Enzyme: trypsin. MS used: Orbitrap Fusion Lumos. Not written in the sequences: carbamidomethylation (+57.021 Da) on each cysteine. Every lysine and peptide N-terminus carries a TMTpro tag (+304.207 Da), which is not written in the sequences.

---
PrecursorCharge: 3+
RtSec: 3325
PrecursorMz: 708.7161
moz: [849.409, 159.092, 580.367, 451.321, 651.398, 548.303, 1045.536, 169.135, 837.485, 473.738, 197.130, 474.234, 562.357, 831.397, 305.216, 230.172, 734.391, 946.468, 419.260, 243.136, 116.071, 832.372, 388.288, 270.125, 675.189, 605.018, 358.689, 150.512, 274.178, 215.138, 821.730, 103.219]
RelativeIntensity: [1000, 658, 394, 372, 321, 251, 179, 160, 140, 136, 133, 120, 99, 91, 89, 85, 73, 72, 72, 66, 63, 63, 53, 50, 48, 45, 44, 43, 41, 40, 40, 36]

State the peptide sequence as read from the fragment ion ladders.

Converting the precursor at m/z 708.7161 (3+) to neutral mass gives 2123.126 Da.

y fragments, read from the C-terminus, starting with one water and one proton (19.018):
y1 451.321: +432.303 = K(+304.21)
y2 580.367: +129.046 = E
y3 651.398: +71.031 = A
y4 837.485: +186.087 = W
Going from the last y ion to the whole peptide (MH+): 1286.65 = a gap (residues unknown)

b series, read from the N-terminus, beginning at a proton (1.007):
b1 419.260: +418.253 = N with the terminal +304.21
b2 548.303: +129.043 = E
b3 734.391: +186.088 = W
b4 849.409: +115.018 = D
b5 946.468: +97.059 = P
b6 1045.536: +99.068 = V

Across the two ladders, b 1045.536 to the complement of y 837.485: 242.12 = a gap that may be E + L/I, or N + Q (this step gives no order)

Combined: NEWDPV[gap 242.12]WAEK. These steps give only the mass of each gap.

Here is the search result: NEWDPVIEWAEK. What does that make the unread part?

242.12 Da is IE, whose residues add up to 242.127.
Its calculated mass is 2123.118 Da, and the precursor gives 2123.126.

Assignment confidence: 99%
Explained peaks:
159.092,imm. W
169.135,PV-CO internal
197.130,PV internal
243.136,IE internal
305.216,cleaved tag
419.260,b1
451.321,y1
548.303,b2
562.357,y2-H2O
580.367,y2
651.398,y3
734.391,b3
831.397,b4-H2O
832.372,b4-NH3
837.485,y4
849.409,b4
946.468,b5
1045.536,b6